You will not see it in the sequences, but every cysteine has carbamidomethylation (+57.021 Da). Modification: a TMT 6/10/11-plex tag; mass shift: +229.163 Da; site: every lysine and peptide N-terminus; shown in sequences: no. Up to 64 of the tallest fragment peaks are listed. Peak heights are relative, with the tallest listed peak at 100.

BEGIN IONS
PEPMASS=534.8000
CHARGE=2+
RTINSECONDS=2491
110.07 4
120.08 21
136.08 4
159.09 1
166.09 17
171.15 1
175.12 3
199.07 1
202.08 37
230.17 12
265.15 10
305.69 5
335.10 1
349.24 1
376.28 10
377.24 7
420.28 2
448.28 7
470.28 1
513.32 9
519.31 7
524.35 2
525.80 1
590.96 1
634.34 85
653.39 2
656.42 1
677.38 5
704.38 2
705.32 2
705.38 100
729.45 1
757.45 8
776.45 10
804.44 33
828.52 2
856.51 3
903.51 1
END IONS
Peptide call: FAADAVVF
Est. probability: 0.99
Other candidates: none
Mods: only the fixed ones
Precursor error: +0.0 ppm
Backbone bonds with an ion: 7 of 7
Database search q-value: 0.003
Peptide ends: one end was not made by the enzyme
Order not fixed by the main ion series: none
Peak annotations: 120.08 F immonium, 166.09 y1, 230.17 intact tag, 265.15 y2, 349.24 a1, 377.24 b1, 420.28 a2, 448.28 b2, 519.31 b3, 634.34 b4, 677.38 a5, 705.38 b5, 776.45 a6, 804.44 b6, 903.51 b7

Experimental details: Sample source (organism): Chryseobacterium sp. P567. Experimental condition: strain: WX1; material: cells; time: 24 h; medium: doxycycline degradation medium. Enzyme: trypsin. Recorded with HCD fragmentation (instrument: Orbitrap Exploris 480).